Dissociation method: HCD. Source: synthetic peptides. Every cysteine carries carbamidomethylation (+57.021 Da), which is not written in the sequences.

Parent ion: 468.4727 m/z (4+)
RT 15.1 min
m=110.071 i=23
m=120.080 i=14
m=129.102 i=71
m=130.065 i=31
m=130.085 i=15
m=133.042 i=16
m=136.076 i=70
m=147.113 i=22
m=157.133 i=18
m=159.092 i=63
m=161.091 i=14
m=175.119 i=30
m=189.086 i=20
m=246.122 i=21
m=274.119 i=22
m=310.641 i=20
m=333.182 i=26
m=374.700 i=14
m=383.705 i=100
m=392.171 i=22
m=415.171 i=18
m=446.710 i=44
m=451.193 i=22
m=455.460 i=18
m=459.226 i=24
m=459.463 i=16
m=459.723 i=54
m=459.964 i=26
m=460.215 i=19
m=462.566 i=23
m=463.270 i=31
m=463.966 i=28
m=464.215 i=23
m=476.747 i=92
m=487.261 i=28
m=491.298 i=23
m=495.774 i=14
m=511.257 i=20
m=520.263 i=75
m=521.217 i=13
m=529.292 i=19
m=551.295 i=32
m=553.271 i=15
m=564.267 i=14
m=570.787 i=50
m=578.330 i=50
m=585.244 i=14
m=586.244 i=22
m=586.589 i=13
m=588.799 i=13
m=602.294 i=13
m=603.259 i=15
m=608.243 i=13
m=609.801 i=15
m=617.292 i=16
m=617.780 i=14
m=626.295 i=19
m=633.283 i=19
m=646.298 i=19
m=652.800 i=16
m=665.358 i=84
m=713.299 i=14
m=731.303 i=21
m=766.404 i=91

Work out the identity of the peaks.
- immonium H, 110.071
- immonium Y, 136.076
- immonium W, 159.092
- internal TS-CO, 161.091
- y(1), 175.119
- internal TS, 189.086
- internal SW-CO, 246.122
- internal SW, 274.119
- y(6)^2, 333.182
- y(7)-H2O^2, 374.700
- y(7)^2, 383.705
- b(3), 415.171
- b(8)-H2O^2, 451.193
- parent-H2O^4, 463.966
- parent-NH3^4, 464.215
- y(8)^2, 476.747
- y(4), 491.298
- y(9)-H2O^2, 511.257
- y(9)^2, 520.263
- y(10)^2, 570.787
- y(5), 578.330
- b(5)-H2O, 585.244
- b(5), 603.259
- y(11)-NH3^2, 626.295
- y(6), 665.358
- b(6)-H2O, 713.299
- b(6), 731.303
- y(7), 766.404

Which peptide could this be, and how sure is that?
YNHTSQTSWTSSSTKR
Certainty: 99%

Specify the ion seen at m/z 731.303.
m/z 731.303 is b(6): the first 6 residues (YNHTSQ), charge 1+.

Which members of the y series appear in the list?
y1, y4, y5, y6, y7, y8, y9 and y10.

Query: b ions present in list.
b3, b5 and b6.

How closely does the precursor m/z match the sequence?
Referenced to the computed m/z of 468.4724, the error is +0.6 ppm.